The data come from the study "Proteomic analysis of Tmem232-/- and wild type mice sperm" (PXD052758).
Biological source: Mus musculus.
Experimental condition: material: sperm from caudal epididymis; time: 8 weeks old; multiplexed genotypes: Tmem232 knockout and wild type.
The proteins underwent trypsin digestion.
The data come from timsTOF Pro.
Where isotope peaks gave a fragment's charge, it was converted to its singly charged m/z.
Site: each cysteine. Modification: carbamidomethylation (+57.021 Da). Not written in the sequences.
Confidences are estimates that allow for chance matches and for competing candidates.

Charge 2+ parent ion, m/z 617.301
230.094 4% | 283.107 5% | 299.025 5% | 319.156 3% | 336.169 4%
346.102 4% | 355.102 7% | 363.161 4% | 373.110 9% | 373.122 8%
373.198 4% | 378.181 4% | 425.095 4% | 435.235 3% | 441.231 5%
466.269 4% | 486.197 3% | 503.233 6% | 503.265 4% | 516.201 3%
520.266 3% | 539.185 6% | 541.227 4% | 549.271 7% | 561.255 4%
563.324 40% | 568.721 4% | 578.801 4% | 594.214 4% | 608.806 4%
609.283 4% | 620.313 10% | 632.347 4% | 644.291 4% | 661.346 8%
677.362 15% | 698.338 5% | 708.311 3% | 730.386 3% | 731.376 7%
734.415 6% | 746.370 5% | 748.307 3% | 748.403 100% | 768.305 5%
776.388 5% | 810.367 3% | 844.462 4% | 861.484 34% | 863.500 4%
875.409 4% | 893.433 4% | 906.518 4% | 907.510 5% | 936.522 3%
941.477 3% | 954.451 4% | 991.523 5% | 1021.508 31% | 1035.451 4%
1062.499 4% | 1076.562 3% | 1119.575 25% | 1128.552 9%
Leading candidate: DPCIANPYRK [secure, 99%]
Mods: only the fixed ones
Chemical formula: C53H84N16O16S
Calculated mass: 1232.5972 Da
Protein match: Mucin-2 (Muc5b, E9Q5I3)
Order not fixed by the main ion series: D1-P2, Y8-K10
Fragment annotation:
748.403	y6
563.324	y4
861.484	y7
1021.508	y8
677.362	y5
373.122	b3
731.376	y6-NH3
355.102	b3-H2O
466.269	y3
844.462	y7-NH3
486.197	b4